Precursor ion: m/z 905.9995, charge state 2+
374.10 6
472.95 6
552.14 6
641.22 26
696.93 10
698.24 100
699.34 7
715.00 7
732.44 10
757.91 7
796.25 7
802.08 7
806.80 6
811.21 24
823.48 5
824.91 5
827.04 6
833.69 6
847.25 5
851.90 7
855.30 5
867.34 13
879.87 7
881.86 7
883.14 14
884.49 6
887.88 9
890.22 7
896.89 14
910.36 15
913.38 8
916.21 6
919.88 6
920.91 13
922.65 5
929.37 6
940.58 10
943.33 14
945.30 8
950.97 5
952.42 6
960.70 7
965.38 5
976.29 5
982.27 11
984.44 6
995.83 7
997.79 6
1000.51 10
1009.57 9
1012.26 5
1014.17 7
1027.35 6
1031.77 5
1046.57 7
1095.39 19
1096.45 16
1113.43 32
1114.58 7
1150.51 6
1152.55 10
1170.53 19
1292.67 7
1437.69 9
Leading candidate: EAQATDVSVVLGPAVNIK
Confidence: good, 90%
PTMs: none | Formula: C79H135N21O27 | Calculated monoisotopic mass: 1809.9836 Da | Mass error: +0.5 ppm | Share of listed intensity explained: 52% | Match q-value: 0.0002
Peak annotations: y7 698.24; b11 1113.43; y6 641.22; y8 811.21; b12 1170.53; b11-18 1095.39; y9 910.36; precursor-18^2 896.89; b9-18 883.14; b10-18 982.27; b10 1000.51; b12-18 1152.55; y10 1009.57; b15 1437.69; b8 802.08; b11 isotope 1114.58; y13-18 1292.67; y7 isotope 699.34; b7 715.00; y3 374.10

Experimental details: Proteins were cut into peptides with trypsin. MS/MS on Orbitrap Fusion Lumos, fragmentation by CID. Expect fragment mass errors of up to 0.5 m/z.